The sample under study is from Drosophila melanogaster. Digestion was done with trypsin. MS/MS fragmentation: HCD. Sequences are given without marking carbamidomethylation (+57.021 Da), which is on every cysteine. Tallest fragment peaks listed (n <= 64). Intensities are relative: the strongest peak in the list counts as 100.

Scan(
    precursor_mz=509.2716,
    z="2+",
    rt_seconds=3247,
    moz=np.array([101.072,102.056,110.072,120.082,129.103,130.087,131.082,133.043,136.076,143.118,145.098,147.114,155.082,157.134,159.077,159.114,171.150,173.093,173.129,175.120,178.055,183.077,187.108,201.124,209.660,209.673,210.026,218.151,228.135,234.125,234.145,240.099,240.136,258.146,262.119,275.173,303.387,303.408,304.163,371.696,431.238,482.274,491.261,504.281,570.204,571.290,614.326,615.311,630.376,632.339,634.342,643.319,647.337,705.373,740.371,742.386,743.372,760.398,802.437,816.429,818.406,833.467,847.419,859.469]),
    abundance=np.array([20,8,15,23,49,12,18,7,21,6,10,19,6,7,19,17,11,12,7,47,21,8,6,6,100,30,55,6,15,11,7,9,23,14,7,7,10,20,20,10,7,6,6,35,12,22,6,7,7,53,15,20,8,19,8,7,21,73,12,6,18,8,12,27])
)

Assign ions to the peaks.
y1 +R: 175.12
y2 +E: 304.16
y4 +SI: 504.28
y5 +Q: 632.34
y6 +Q: 760.40
y7 +V: 859.47
b2 +AS: 159.08
b3 +V: 258.15
y5-H2O: 614.33
y5-NH3: 615.31
y6-H2O: 742.39
y6-NH3: 743.37
y6-H2O++: 371.70
b3-H2O: 240.14
a2: 131.08
imm. Q: 101.07
imm. E: 102.06

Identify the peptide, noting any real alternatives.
{"ASVQQSIER": "very strong"}

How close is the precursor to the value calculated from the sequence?
Computed m/z 509.2698, giving +3.5 ppm error.

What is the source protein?
Glutamate dehydrogenase, mitochondrial (Gdh, P54385), residues 460 to 468.